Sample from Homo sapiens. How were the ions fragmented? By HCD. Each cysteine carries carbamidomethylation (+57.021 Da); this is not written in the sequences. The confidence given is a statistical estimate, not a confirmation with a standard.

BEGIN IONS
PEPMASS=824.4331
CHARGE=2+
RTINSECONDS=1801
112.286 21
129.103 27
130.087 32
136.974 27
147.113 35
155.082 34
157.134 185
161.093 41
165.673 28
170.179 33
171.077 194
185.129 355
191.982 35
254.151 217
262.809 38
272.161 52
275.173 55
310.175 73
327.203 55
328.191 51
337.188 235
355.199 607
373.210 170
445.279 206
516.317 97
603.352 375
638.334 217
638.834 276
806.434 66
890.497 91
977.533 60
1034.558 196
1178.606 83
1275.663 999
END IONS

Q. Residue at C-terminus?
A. Lysine, i.e. K.

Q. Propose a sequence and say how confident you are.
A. LASTPGSGSSSISAGLQK (confidence 0.99)

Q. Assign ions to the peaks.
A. 147.113: y1, 275.173: y2, 445.279: y4, 516.317: y5, 603.352: y6, 890.497: y9, 977.533: y10, 1034.558: y11, 1178.606: y13, 1275.663: y14, 638.334: y14(2+), 185.129: b2, 272.161: b3, 373.210: b4, 129.103: y1-18, 130.087: y1-17, 254.151: b3-18, 355.199: b4-18, 157.134: a2, 155.082: internal PG, 638.834: y14(2+) isotope